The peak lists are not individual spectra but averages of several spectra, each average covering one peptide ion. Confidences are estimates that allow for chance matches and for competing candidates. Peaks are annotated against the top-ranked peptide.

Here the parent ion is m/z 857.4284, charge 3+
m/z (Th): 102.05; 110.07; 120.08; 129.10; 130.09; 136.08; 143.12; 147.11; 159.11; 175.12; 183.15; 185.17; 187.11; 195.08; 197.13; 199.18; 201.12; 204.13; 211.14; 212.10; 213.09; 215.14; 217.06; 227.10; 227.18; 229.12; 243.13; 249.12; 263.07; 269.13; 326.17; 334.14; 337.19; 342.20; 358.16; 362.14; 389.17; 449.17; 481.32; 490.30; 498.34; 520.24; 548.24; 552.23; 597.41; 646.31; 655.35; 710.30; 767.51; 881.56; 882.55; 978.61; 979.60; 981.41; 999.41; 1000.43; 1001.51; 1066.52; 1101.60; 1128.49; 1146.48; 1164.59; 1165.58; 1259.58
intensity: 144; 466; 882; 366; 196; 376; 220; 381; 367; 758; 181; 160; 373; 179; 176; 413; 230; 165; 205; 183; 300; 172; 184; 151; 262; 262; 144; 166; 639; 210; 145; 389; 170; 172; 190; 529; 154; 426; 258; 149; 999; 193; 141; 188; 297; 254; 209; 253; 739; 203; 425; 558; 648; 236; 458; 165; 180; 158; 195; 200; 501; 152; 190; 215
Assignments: 175.12 -> y1; 498.34 -> y4; 597.41 -> y5; 767.51 -> y7; 882.55 -> y8; 979.60 -> y9; 490.30 -> y9(2+); 334.14 -> b3; 999.41 -> b9; 1146.48 -> b10; 1259.58 -> b11; 481.32 -> y4-NH3; 981.41 -> b9-H2O; 1128.49 -> b10-H2O; 102.05 -> a1; 249.12 -> a2; 183.15 -> internal PL-CO; 197.13 -> internal VP; 199.18 -> internal LL-CO; 211.14 -> internal PL; 212.10 -> internal NP; 213.09 -> internal PN(deam); 227.18 -> internal LL; 449.17 -> internal DADF; 110.07 -> immonium H; 120.08 -> immonium F; 1000.43 -> b9+i
Peptide: EFGINHDADFLAM(ox)NPN(deam)GLVPLLR (0.85) / something unlisted (0.15)
Mods: oxidation on M13 and deamidation on N16
Chemical formula: C115H176N30O35S
Calculated monoisotopic mass: 2569.2635 Da
Bond coverage: 10 of 22
Order not fixed by the main ion series: E1-G3, I4-D9, A12-N14, G17-L18, P20-L22

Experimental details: Organism of origin: Escherichia coli. Tandem mass spectra were obtained by HCD.